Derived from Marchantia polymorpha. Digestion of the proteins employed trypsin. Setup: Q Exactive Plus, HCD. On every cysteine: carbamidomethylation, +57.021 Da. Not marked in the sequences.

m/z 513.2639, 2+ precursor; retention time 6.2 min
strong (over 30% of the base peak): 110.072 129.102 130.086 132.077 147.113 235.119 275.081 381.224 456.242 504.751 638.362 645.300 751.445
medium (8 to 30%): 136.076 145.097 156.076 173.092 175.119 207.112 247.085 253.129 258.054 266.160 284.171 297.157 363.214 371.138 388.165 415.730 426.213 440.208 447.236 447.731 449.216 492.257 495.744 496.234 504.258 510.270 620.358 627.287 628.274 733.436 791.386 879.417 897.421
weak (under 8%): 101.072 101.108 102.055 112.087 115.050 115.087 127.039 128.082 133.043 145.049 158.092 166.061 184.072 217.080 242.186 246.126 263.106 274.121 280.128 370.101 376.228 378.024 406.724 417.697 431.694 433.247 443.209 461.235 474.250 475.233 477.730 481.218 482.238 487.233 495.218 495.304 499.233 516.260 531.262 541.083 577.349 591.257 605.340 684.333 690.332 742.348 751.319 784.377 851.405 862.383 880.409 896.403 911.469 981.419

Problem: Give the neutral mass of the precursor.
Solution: The neutral mass is 1024.513 Da, from (m/z − 1.00728) × 2.

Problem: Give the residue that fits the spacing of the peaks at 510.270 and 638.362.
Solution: Here the gap is 128.092, a match for lysine (K) with its residue mass of 128.095.

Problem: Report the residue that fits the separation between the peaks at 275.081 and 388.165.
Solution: The gap amounts to 113.084; the matching residue is leucine or isoleucine (L/I) at residue mass 113.084.

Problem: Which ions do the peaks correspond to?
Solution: 101.108 -> K immonium, 102.055 -> E immonium, 110.072 -> H immonium, 129.102 -> y1-18, 130.086 -> y1-17, 133.043 -> C(cam) immonium, 147.113 -> y1, 235.119 -> internal PH, 242.186 -> internal LK, 246.126 -> internal CL-28, 247.085 -> a2, 258.054 -> b2-17, 266.160 -> y2-18, 274.121 -> internal CL, 275.081 -> b2, 284.171 -> y2, 363.214 -> y3-18, 371.138 -> b3-17, 376.228 -> y6^2, 381.224 -> y3, 388.165 -> b3, 431.694 -> b7-17^2, 440.208 -> b7^2, 447.236 -> y7-18^2, 447.731 -> y7-17^2, 456.242 -> y7^2, 492.257 -> y4-18, 499.233 -> b4-17, 504.258 -> parent-18^2, 504.751 -> parent-17^2, 510.270 -> y4, 516.260 -> b4, 531.262 -> internal CLKE, 627.287 -> b5-18, 628.274 -> b5-17, 638.362 -> y5, 645.300 -> b5, 733.436 -> y6-18, 742.348 -> b6, 751.445 -> y6, 862.383 -> b7-17, 879.417 -> b7, 911.469 -> y7

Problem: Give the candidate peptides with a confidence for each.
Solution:
1. NCLKEPHK	0.99

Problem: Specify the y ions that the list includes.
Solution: y1, y2, y3, y4, y5, y6 and y7.

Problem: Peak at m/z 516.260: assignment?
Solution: m/z 516.260 represents b4, namely the first 4 residues (NCLK), charge 1+.

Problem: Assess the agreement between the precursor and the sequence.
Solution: Referenced to the computed m/z of 513.2635, the error is +0.8 ppm.

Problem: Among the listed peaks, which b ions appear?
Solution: b2, b3, b4, b5, b6 and b7.